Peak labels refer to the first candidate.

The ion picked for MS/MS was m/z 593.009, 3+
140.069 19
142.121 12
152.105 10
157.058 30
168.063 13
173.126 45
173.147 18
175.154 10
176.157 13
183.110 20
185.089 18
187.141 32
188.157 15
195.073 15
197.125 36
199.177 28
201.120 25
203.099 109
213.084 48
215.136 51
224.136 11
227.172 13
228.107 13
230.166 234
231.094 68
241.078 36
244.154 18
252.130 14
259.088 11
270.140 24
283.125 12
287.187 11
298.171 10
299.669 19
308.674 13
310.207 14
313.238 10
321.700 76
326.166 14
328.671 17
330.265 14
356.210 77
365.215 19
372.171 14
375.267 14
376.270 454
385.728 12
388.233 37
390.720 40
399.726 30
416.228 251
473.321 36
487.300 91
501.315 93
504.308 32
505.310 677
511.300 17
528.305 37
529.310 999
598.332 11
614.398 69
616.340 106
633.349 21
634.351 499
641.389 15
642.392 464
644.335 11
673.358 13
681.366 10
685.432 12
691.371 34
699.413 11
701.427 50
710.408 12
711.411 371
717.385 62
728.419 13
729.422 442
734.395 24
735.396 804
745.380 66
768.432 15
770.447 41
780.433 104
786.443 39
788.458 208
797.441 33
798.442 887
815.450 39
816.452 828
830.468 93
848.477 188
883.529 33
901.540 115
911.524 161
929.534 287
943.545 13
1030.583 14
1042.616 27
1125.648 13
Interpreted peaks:
| m/z | ion |
|---|---|
| 173.126 | internal LS-CO |
| 183.110 | internal LS-H2O |
| 187.141 | internal LT-CO |
| 197.125 | internal LT-H2O |
| 199.177 | internal LL-CO |
| 201.120 | internal LS |
| 203.099 | internal TE-CO |
| 213.084 | internal TE-H2O |
| 215.136 | internal LT |
| 227.172 | internal LL |
| 230.166 | cleaved tag |
| 231.094 | internal TE |
| 241.078 | internal EE-H2O |
| 244.154 | y2-H2O²⁺ |
| 259.088 | internal EE |
| 287.187 | b1 |
| 308.674 | y3-H2O²⁺ |
| 356.210 | internal ELL |
| 376.270 | y1 |
| 388.233 | a2 |
| 416.228 | b2 |
| 487.300 | y2-H2O |
| 501.315 | a3 |
| 505.310 | y2 |
| 511.300 | b3-H2O |
| 529.310 | b3 |
| 614.398 | a4 |
| 616.340 | y3-H2O |
| 634.351 | y3 |
| 642.392 | b4 |
| 701.427 | a5 |
| 711.411 | b5-H2O |
| 717.385 | y4-H2O |
| 729.422 | b5 |
| 735.396 | y4 |
| 788.458 | a6 |
| 798.442 | b6-H2O |
| 816.452 | b6 |
| 830.468 | y5-H2O |
| 848.477 | y5 |
| 901.540 | a7 |
| 911.524 | b7-H2O |
| 929.534 | b7 |
| 943.545 | y6-H2O |
| 1030.583 | y7-H2O |
| 1042.616 | b8 |
| 1125.648 | b9-H2O |
Assignment: (tmt)-GELLSSLLTEEK(tmt)
Confidence: 99%
Chemical formula: C73[13C]8H139N15[15N]2O26
Intensity explained: 88%
Source protein: Nesprin-1 (Syne1, Q6ZWR6)
Species: Mus musculus

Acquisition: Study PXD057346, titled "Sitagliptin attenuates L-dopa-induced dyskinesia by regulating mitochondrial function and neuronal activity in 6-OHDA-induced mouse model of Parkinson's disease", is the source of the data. The sample was obtained from Mus musculus. Sample conditions: run type: fraction series; material: striatum; mixed conditions: vehicle + L-dopa and sitagliptin + L-dopa; fraction: fraction 07. Cleavage enzyme: trypsin. Recorded with HCD fragmentation (instrument: Orbitrap Exploris 240).